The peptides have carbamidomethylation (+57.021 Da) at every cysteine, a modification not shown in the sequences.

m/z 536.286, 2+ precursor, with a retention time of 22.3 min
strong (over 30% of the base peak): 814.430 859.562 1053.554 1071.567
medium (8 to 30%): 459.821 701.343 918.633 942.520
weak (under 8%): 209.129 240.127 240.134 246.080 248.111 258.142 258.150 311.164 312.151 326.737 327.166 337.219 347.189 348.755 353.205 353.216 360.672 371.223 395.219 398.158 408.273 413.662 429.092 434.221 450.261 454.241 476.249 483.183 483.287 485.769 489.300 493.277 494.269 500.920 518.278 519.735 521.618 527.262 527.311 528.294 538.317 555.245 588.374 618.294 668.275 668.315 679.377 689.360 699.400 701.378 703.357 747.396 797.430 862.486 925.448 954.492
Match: VTGTGEGVIAAP (confidence 50%); else something unlisted (confidence 50%)
Matched peaks: b9 at 814.430 | b8 at 701.343 | b3 at 258.142 | y4-H2O at 353.216 | y4 at 371.223 | y6 at 527.311 | b3-H2O at 240.134 | y11-H2O at 954.492

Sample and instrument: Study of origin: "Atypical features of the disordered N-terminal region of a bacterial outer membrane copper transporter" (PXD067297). The sample analysed here came from Caulobacter vibrioides NA1000. Experimental condition: strain: NA1000; medium: PYE. The digestion used trypsin. Instrument = timsTOF Pro.